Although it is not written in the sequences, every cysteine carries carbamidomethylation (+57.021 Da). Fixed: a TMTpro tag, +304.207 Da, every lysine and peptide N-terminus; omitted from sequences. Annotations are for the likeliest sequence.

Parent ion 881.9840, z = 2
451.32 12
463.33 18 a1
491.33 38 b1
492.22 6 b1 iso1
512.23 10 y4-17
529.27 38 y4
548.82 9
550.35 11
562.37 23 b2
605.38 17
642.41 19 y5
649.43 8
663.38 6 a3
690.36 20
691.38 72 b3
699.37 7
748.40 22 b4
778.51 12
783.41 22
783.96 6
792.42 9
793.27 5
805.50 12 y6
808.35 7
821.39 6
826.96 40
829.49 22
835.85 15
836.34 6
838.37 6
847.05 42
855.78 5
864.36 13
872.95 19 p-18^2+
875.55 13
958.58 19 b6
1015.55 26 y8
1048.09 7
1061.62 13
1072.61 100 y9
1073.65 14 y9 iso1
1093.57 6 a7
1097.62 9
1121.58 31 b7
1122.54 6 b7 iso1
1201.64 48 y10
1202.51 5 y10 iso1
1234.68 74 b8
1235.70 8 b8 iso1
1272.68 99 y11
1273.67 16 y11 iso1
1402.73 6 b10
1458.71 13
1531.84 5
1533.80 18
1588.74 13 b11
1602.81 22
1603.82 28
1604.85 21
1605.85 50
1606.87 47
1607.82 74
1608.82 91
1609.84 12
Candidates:
1) WAEGPLYLPAWR - 99%
Modified residues: only the fixed ones
Precursor mass error: +0.4 ppm
Explained intensity: 51%
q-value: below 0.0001
Protein: Gluconolactonase (KY5_7883c, A0A291QMF2)
Residues whose order the peaks leave open: P5-L6, P9-A10

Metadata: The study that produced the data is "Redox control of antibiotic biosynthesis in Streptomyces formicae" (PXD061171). Taxonomy: Streptomyces formicae. Experimental condition: material: whole-cell biomass; medium: SFM agar; time: 5 days growth. Digestion enzyme: trypsin. Tandem mass spectra were obtained on Orbitrap Eclipse by means of CID fragmentation. Fragment m/z values are accurate only to about 0.5.